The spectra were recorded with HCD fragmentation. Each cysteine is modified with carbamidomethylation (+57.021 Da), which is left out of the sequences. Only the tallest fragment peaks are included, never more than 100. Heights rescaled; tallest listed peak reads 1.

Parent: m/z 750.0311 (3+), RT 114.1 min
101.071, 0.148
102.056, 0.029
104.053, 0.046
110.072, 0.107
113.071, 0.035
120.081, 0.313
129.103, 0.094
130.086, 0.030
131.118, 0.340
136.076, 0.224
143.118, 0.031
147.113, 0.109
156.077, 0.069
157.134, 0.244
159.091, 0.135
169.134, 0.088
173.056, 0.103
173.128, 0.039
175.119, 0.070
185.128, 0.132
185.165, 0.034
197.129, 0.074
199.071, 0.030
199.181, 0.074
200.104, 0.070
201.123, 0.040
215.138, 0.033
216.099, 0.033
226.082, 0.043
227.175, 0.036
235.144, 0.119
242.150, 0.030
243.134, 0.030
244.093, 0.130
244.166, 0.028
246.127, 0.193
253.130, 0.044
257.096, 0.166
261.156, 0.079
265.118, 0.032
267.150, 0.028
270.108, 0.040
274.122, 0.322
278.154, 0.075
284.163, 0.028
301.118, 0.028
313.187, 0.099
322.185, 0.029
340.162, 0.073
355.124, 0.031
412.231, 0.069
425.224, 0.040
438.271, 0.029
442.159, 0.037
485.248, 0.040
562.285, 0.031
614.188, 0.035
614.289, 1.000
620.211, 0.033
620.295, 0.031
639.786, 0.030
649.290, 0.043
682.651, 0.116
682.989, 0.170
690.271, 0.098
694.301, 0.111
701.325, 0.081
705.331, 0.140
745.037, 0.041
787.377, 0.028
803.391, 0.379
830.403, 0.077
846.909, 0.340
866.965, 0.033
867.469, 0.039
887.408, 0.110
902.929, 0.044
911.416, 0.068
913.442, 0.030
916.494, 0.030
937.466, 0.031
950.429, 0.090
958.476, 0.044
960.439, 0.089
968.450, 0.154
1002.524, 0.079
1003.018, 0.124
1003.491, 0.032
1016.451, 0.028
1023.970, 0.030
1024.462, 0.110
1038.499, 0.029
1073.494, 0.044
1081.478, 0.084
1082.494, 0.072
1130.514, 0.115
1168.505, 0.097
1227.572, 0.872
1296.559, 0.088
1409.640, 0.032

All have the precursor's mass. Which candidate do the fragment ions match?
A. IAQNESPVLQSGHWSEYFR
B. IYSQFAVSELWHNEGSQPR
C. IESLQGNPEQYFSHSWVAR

Selected: A, IAQNESPVLQSGHWSEYFR. The b and y ions that match come to 18 for A, 2 for B and 6 for C.

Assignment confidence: 99%
Fragment ions: {"101.071": "Imm-Q", "102.056": "Imm-E", "110.072": "Imm-H", "120.081": "Imm-F", "136.076": "Imm-Y", "157.134": "a2", "159.091": "Imm-W", "169.134": "int PV-CO", "175.119": "y1", "185.128": "b2", "197.129": "int PV", "200.104": "int AQ", "226.082": "int NE-H2O", "242.150": "int LQ", "244.093": "int NE", "313.187": "b3", "322.185": "y2", "438.271": "int PVLQ", "485.248": "y3", "614.289": "y4", "639.786": "y10-H2O^2", "701.325": "y5", "705.331": "y11^2", "803.391": "y13^2", "846.909": "y14^2", "887.408": "y6", "902.929": "y15-NH3^2", "911.416": "y15^2", "968.450": "y16^2", "1023.970": "y17-NH3^2", "1024.462": "y7", "1081.478": "y8", "1168.505": "y9", "1296.559": "y10", "1409.640": "y11"}